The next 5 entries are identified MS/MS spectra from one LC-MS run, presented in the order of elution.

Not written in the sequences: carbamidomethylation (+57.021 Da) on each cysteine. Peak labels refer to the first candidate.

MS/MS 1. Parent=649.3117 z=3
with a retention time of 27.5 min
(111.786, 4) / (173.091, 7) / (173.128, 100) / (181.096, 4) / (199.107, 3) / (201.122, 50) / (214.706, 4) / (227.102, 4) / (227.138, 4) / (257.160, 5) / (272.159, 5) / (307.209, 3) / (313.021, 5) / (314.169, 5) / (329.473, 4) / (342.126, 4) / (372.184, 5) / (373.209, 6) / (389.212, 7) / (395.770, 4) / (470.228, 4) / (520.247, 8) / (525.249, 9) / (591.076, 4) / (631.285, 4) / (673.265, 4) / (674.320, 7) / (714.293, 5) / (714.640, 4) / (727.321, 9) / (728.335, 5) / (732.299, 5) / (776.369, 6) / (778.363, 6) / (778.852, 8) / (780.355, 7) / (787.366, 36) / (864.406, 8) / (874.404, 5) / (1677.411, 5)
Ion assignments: 173.091 = AT internal; 173.128 = a2; 181.096 = TP-H2O internal; 199.107 = TP internal; 201.122 = b2; 227.102 = PE internal; 257.160 = y2-H2O; 272.159 = b3; 342.126 = PED internal; 372.184 = y3-NH3; 373.209 = b4; 389.212 = y3; 520.247 = y4; 631.285 = y5-NH3; 674.320 = y11 2+; 727.321 = PEDKEQ internal; 776.369 = y6; 778.363 = y13-H2O 2+; 778.852 = y13-NH3 2+; 787.366 = y13 2+; 864.406 = y15-H2O 2+
Suggested sequence: SLATPEDKEQAQQMNQK
Certainty: fairly high
Error: -4.0 ppm; Protein match: Prolactin (PRL, P01236); Protein positions: 90-106; Residues whose order the peaks leave open: S1-L2, P5-E6, D7-A11, N15-K17

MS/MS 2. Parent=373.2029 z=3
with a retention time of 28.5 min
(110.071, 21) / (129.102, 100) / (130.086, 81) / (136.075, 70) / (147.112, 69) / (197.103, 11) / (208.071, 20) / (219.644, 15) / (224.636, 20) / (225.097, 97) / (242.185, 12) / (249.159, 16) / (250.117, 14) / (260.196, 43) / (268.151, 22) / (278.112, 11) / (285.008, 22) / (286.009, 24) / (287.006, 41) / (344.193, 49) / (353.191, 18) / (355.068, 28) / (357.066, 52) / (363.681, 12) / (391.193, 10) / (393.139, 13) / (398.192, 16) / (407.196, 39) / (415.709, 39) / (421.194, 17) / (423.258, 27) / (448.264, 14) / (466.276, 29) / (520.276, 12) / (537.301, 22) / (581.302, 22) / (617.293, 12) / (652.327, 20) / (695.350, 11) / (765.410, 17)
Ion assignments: 110.071 = immonium H; 129.102 = y1-H2O; 130.086 = y1-NH3; 136.075 = immonium Y; 147.112 = y1; 197.103 = a2; 224.636 = b4-H2O 2+; 225.097 = b2; 242.185 = y2-H2O; 250.117 = NY-CO internal; 260.196 = y2; 278.112 = NY internal; 344.193 = y8 3+; 353.191 = b3; 391.193 = NYL internal; 393.139 = DNY internal; 421.194 = b7-NH3 2+; 423.258 = y3; 448.264 = b4-H2O; 466.276 = b4; 520.276 = y4-NH3; 537.301 = y4; 581.302 = b5; 652.327 = y5; 695.350 = b6; 765.410 = y6
Suggested sequence: SHKIDNYLK
Certainty: high
Error: -5.3 ppm; Protein match: Prolactin (PRL, P01236); Protein positions: 207-215; Residues whose order the peaks leave open: none

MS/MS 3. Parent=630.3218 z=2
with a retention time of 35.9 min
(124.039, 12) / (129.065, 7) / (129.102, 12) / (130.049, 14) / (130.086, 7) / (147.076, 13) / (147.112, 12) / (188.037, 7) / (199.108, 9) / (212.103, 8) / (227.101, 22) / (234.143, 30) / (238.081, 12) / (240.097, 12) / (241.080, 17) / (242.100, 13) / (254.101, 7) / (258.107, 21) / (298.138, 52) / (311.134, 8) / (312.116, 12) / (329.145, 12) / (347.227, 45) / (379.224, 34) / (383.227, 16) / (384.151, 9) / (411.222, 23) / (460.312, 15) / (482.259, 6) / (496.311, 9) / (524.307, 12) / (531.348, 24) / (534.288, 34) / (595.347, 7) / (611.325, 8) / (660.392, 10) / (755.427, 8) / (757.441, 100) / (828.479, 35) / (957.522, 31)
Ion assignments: 129.102 = y1-H2O; 130.086 = y1-NH3; 147.112 = y1; 199.108 = PE-CO internal; 227.101 = PE internal; 234.143 = y2; 240.097 = QE-H2O internal; 258.107 = QE internal; 298.138 = EAP internal; 311.134 = QEA-H2O internal; 329.145 = QEA internal; 347.227 = y3; 379.224 = y7 2+; 411.222 = PEAI internal; 460.312 = y4; 524.307 = PEAIL internal; 531.348 = y5; 534.288 = y10-H2O 2+; 660.392 = y6; 757.441 = y7; 828.479 = y8; 957.522 = y9
Suggested sequence: [+43.0058]-MQEAPEAILSK
Certainty: fairly high
Error: +5.0 ppm; Protein match: Prolactin (PRL, P01236); Protein positions: 133-143; Residues whose order the peaks leave open: M1-Q2

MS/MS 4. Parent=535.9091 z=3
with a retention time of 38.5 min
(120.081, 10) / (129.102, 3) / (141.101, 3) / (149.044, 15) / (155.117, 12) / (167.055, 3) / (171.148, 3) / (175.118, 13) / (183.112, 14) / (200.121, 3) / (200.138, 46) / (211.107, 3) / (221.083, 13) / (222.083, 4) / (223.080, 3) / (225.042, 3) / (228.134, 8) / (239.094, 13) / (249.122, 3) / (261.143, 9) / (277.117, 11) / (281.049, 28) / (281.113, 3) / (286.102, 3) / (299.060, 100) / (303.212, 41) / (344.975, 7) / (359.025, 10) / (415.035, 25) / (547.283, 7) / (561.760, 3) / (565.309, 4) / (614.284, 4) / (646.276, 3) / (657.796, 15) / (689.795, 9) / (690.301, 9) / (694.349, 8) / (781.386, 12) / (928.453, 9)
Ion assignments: 120.081 = immonium F; 175.118 = y1; 200.138 = a2; 211.107 = b2-NH3; 228.134 = b2; 303.212 = y2; 565.309 = y4; 614.284 = y10-CH4SO 2+; 646.276 = y10 2+; 657.796 = y11-CH4SO 2+; 689.795 = y11 2+; 690.301 = y11 2+ isotope; 694.349 = y5; 781.386 = y6; 928.453 = y7
Suggested sequence: NLSSEM[+15.9949]FSEFDKR
Certainty: high
Error: -5.4 ppm; Protein match: Prolactin (PRL, P01236); Protein positions: 59-71; Residues whose order the peaks leave open: N1-L2, S4-M6, F10-D11

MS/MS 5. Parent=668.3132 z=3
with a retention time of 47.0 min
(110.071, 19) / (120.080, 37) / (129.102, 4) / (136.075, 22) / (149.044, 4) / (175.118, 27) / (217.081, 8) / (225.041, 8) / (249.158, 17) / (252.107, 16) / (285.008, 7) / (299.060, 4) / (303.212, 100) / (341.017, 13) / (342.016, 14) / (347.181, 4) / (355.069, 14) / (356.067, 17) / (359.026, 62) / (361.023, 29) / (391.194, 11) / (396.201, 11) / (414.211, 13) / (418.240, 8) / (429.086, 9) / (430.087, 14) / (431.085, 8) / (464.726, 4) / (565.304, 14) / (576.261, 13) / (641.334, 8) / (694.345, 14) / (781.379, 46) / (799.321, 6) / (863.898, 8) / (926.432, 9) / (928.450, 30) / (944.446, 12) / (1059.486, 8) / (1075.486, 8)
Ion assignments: 110.071 = immonium H; 120.080 = immonium F; 136.075 = immonium Y; 175.118 = y1; 217.081 = SE internal; 249.158 = a2; 252.107 = HN internal; 303.212 = y2; 391.194 = y6 2+; 396.201 = b3-H2O; 414.211 = b3; 418.240 = y3; 464.726 = y7 2+; 565.304 = y4; 576.261 = y14 3+; 641.334 = b5; 694.345 = y5; 781.379 = y6; 863.898 = y14 2+; 926.432 = b8-H2O; 928.450 = y7; 944.446 = b8; 1059.486 = y8; 1075.486 = b9
Suggested sequence: YIHNLSSEMFSEFDKR
Certainty: high
Error: -3.8 ppm; Protein match: Prolactin (PRL, P01236); Protein positions: 56-71; Residues whose order the peaks leave open: Y1-I2, N4-L5, S6-E8

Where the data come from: Species: Homo sapiens. MS/MS fragmentation: HCD.